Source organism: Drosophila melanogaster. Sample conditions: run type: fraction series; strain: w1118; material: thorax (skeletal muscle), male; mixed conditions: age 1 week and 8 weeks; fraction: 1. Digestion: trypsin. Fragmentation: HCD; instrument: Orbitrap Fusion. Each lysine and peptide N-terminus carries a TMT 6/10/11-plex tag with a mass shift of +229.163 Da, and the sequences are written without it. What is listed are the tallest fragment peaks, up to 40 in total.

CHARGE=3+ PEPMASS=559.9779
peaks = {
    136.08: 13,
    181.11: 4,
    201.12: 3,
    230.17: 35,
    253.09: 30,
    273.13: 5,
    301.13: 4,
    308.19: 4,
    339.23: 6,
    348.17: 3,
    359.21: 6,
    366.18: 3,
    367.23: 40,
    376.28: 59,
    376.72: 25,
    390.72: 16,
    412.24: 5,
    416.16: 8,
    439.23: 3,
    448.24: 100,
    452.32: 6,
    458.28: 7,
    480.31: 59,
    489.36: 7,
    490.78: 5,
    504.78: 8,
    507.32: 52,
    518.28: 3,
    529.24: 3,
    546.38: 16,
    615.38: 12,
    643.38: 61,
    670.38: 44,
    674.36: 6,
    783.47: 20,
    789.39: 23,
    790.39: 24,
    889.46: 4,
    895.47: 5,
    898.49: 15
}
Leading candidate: HLYHDLYMK
Certainty: 0.99
Molecular formula: C73[13C]8H122N16[15N]2O18S
Theoretical neutral mass: 1676.9114 Da
Precursor error: +0.3 ppm
Matched intensity: 81%
Bonds covered: 8 of 8
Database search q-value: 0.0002
Organism: Drosophila melanogaster
Fragment matches:
b5²⁺	448.24
b3	643.38
y1	376.28
b2	480.31
y2	507.32
y3	670.38
b1	367.23
tag ion	230.17
int(HD)	253.09
y4	783.47
b4²⁺	390.72
y5	898.49
immonium Y	136.08
a3	615.38
int(YHD)	416.16
b6²⁺	504.78
a2	452.32
a1	339.23
int(YH-CO)	273.13
b5	895.47
int(YH)	301.13
int(LYHD)	529.24
b5-H2O²⁺	439.23
int(HDL)	366.18
y6²⁺	518.28